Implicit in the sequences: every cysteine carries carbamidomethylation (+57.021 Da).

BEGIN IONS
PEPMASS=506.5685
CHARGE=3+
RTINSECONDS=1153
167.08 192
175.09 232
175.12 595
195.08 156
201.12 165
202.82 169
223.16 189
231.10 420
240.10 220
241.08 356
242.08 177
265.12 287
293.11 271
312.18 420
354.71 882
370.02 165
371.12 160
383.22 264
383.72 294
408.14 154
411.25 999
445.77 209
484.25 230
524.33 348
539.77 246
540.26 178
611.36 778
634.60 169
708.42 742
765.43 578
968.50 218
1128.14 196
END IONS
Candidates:
  EEYEDSGPSIVHR - 80%
  EEYDESGPSIVHR - 20%
Another sequence also explains some of the peaks.
Interpreted peaks, assuming the first: y3 411.25; y6^2 354.71; y5 611.36; y6 708.42; y1 175.12; y7 765.43; a2 231.10; y2 312.18; b2-18 241.08; y4 524.33; int EY-28 265.12; int EY 293.11; y7^2 383.22; y10-18^2 539.77; y9^2 484.25; y10-17^2 540.26; int SI 201.12; int YED 408.14

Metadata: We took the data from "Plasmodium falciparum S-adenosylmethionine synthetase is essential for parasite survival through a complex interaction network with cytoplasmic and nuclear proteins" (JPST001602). The study characterises S-adenosylmethionine synthetase (PfSAMS) of Plasmodium falciparum with a conditional knockdown and proximity-dependent biotin identification (BioID). Parasite lines expressing PfSAMS fused to GFP-BirA were biotin-labelled, and biotinylated proteins from schizonts or gametocytes were enriched on streptavidin and compared with controls to define the PfSAMS interaction network. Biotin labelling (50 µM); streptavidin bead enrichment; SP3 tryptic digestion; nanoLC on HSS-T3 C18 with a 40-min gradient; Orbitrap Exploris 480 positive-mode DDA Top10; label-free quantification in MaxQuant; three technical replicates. Recorded for this sample: organism: Plasmodium falciparum; strain: NF54; extract: streptavidin pull-down of biotinylated proteins; method: nanoLC-MS/MS Orbitrap Exploris 480 DDA positive mode. Peptides were generated by digestion with trypsin. The method of fragmentation was HCD.